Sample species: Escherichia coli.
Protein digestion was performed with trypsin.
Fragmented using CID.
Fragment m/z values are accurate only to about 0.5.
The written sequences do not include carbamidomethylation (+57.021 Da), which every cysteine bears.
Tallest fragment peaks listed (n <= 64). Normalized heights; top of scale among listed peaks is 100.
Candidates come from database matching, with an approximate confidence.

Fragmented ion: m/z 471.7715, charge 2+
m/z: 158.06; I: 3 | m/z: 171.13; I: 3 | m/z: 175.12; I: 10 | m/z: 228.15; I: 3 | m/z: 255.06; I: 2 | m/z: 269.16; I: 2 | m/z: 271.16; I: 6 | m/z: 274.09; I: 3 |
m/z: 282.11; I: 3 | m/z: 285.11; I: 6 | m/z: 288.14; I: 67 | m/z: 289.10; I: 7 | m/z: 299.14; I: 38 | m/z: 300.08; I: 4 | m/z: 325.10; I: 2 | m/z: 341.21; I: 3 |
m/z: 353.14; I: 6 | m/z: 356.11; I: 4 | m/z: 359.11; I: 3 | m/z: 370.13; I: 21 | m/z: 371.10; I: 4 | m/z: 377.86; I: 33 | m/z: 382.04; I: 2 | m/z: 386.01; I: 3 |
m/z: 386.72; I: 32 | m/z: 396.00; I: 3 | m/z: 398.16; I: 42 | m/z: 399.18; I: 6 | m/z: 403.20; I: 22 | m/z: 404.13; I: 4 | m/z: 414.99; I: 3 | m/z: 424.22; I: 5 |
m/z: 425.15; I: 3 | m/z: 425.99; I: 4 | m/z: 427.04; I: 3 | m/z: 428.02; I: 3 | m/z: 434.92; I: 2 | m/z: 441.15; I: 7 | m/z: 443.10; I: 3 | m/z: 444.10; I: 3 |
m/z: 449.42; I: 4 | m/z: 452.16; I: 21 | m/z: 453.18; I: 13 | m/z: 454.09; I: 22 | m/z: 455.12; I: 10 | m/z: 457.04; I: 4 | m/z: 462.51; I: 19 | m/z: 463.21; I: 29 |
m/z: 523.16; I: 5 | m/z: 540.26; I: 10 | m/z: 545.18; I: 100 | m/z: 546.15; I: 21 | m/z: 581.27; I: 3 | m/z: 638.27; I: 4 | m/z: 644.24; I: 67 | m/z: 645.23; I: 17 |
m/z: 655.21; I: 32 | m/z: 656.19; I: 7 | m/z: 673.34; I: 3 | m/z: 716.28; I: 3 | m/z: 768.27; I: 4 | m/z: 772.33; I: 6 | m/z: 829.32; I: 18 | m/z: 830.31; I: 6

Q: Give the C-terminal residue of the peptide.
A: That is arginine (R).

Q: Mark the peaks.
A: 175.12 y1 +R, 288.14 y2 +L, 403.20 y3 +D, 545.18 y5 +AA, 644.24 y6 +V, 772.33 y7 +Q, 386.72 y7^2, 829.32 y8 +G, 171.13 b2 +IG, 299.14 b3 +Q, 398.16 b4 +V, 540.26 b6 +AA, 655.21 b7 +D, 768.27 b8 +L, 158.06 y1-NH3, 282.11 b3-NH3, 452.16 b5-NH3, 523.16 b6-NH3, 638.27 b7-NH3, 462.51 prec-H2O^2, 399.18 b4+i, 404.13 y3+i, 546.15 y5+i, 645.23 y6+i, 656.19 b7+i, 830.31 y8+i

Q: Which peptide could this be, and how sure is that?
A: {"IGQVAADLR": 0.99}